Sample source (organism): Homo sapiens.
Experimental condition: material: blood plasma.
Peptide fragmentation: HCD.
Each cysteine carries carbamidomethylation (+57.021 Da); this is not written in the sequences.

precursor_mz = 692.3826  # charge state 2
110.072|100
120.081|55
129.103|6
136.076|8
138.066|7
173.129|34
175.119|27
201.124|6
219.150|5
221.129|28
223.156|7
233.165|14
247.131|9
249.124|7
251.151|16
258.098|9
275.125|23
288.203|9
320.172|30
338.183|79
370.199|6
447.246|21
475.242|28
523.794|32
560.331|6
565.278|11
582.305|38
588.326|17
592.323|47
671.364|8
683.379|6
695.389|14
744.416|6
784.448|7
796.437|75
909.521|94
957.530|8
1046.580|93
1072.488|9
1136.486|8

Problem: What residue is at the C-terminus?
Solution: Arginine (R)

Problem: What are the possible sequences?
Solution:
* SLHHLTIPYFR (99%)

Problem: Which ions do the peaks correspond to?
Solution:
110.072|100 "immonium H"
120.081|55 "immonium F"
129.103|6 "?"
136.076|8 "immonium Y"
138.066|7 "?"
173.129|34 "a2"
175.119|27 "y1"
201.124|6 "b2"
219.150|5 "?"
221.129|28 "?"
223.156|7 "internal-LH-CO"
233.165|14 "?"
247.131|9 "internal-HH-CO"
249.124|7 "?"
251.151|16 "internal-LH"
258.098|9 "?"
275.125|23 "internal-HH"
288.203|9 "?"
320.172|30 "b3-H2O"
338.183|79 "b3"
370.199|6 "?"
447.246|21 "a4"
475.242|28 "b4"
523.794|32 "y8^2"
560.331|6 "a5"
565.278|11 "y4-NH3"
582.305|38 "y4"
588.326|17 "b5"
592.323|47 "y9^2"
671.364|8 "b6-H2O"
683.379|6 "precursor-H2O^2"
695.389|14 "y5"
744.416|6 "?"
784.448|7 "b7-H2O"
796.437|75 "y6"
909.521|94 "y7"
957.530|8 "?"
1046.580|93 "y8"
1072.488|9 "?"
1136.486|8 "?"

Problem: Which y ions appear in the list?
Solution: y1, y4, y5, y6, y7, y8 and y9.

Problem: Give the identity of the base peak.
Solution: The signal at m/z 110.072 is annotated immonium H: the immonium ion of histidine.

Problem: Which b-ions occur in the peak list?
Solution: b2, b3, b4 and b5.

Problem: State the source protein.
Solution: Alpha-1-antichymotrypsin (SERPINA3, P01011), residues 245 to 255.